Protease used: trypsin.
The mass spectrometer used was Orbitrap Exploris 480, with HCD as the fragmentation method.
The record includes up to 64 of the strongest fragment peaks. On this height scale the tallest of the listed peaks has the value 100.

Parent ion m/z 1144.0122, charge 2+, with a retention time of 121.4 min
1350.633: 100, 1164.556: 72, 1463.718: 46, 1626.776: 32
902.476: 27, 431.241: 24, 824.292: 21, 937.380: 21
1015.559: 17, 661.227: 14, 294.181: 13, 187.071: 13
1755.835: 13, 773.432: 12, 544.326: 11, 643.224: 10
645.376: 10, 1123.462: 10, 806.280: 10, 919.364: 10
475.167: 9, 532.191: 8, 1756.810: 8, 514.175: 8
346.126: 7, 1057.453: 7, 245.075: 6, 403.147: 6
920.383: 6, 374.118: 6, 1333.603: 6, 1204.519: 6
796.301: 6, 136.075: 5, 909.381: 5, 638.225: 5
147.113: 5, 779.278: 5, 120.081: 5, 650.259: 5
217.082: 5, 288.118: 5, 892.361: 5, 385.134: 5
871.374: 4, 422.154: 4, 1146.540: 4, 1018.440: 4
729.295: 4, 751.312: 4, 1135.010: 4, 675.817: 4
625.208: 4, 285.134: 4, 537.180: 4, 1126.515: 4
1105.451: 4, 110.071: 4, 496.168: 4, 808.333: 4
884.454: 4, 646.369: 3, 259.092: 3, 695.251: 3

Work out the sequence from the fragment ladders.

The neutral mass of the precursor (m/z 1144.0122, 2+) is 2286.010 Da.

With water plus a proton (19.018) as the starting point, the y ladder from the C-terminus reads:
y1 147.113: +128.095 = K
y2 294.181: +147.068 = F
y3 431.241: +137.060 = H
y4 544.326: +113.085 = L/I
y5 645.376: +101.050 = T
y6 773.432: +128.056 = Q
y7 902.476: +129.044 = E
y8 1015.559: +113.083 = L/I
y9 1164.556: +148.997 = C(+45.99)
y10 1350.633: +186.077 = W
y11 1463.718: +113.085 = L/I
y12 1626.776: +163.058 = Y
y13 1755.835: +129.059 = E
Going from the last y ion to the whole peptide (MH+): 531.18 = an unassigned stretch

b ladder as read from the N-terminus, with a proton (1.007) as the base:
b 187.071: +186.064 = a mass that would fit W, or A + D, or E + G
b 288.118: +101.047 = T
b 403.147: +115.029 = D
b 532.191: +129.044 = E
b 661.227: +129.036 = E
b 824.292: +163.065 = Y
b 937.380: +113.088 = L/I
b 1123.462: +186.082 = W

Together the steps give (186.064 Da)TDEEYLWC(+45.99)LEQTLHFK, with each open stretch written as its mass. Leu and Ile weigh the same, so both are written L.

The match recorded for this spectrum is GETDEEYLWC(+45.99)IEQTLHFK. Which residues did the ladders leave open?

GE weighs 186.064, for the gap of 186.064.
Peptide mass: 2285.997 Da (calculated).

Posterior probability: 0.99
Interpreted peaks:
m/z 1350.633: y10
m/z 1164.556: y9
m/z 1463.718: y11
m/z 1626.776: y12
m/z 902.476: y7
m/z 431.241: y3
m/z 824.292: b7
m/z 937.380: b8
m/z 1015.559: y8
m/z 661.227: b6
m/z 294.181: y2
m/z 187.071: b2
m/z 1755.835: y13
m/z 773.432: y6
m/z 544.326: y4
m/z 643.224: b6-H2O
m/z 645.376: y5
m/z 1123.462: b9
m/z 806.280: b7-H2O
m/z 919.364: b8-H2O
m/z 475.167: int. ETDE
m/z 532.191: b5
m/z 514.175: b5-H2O
m/z 346.126: int. ETD
m/z 245.075: int. DE
m/z 403.147: b4
m/z 374.118: int. DEE
m/z 1333.603: y10-NH3
m/z 796.301: a7
m/z 136.075: immonium Y
m/z 909.381: a8
m/z 147.113: y1
m/z 120.081: immonium F
m/z 217.082: int. TD
m/z 288.118: b3
m/z 385.134: b4-H2O
m/z 422.154: int. EEY
m/z 1146.540: y9-H2O
m/z 1135.010: precursor-H2O++
m/z 675.817: y10++
m/z 285.134: int. HF
m/z 537.180: int. DEEY
m/z 1105.451: b9-H2O
m/z 110.071: immonium H
m/z 884.454: y7-H2O
m/z 259.092: int. EE